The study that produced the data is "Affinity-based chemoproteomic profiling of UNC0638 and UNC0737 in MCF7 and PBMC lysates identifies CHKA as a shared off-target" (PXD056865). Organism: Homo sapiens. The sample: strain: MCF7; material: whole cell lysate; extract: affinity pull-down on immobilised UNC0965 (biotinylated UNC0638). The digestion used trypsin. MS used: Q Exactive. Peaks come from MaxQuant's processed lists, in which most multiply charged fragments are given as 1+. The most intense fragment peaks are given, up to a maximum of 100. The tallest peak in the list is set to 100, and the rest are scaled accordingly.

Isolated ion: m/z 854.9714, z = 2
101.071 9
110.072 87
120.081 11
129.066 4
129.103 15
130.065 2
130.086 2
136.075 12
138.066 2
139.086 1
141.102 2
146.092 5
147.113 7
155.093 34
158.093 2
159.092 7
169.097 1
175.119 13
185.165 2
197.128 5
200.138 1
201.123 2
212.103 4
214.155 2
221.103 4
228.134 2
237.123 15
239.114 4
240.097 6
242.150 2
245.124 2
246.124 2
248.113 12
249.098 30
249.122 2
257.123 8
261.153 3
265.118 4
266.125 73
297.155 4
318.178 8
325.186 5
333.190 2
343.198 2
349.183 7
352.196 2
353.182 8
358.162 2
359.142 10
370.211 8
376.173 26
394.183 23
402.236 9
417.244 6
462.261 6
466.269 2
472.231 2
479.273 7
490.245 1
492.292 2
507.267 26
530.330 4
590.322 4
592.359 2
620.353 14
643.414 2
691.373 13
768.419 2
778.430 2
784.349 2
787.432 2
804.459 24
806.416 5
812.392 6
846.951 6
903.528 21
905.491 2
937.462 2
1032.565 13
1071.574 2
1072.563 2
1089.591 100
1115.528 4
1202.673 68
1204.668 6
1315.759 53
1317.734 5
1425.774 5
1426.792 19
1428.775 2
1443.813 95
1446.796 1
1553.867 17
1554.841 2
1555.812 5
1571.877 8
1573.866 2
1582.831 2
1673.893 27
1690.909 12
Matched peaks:
101.071 Q immonium
110.072 H immonium
158.093 y1-17
175.119 y1
201.123 internal-LS
214.155 internal-QL-28
242.150 internal-QL
245.124 y2-17
248.113 b2-18
249.098 b2-17
257.123 internal-QQ
266.125 b2
325.186 internal-LTQ-18
343.198 internal-LTQ
349.183 y3
370.211 internal-QQL
376.173 b3-18
394.183 b3
479.273 a4
490.245 b4-17
507.267 b4
590.322 y5
592.359 a5
620.353 b5
691.373 y6
787.432 y7-17
804.459 y7
806.416 b7
903.528 y8
905.491 b8
1032.565 y9
1071.574 y10-18
1072.563 y10-17
1089.591 y10
1202.673 y11
1315.759 y12
1426.792 y13-17
1443.813 y13
1553.867 y14-18
1554.841 y14-17
1571.877 y14
Ranked matches:
  HQQLLGEVLTQLSSR (confident)
Modified residues: none
Monoisotopic mass: 1707.9268 Da
Precursor mass error: +0.9 ppm
Bonds covered: 12 of 14
Neutral mass: 1707.928 Da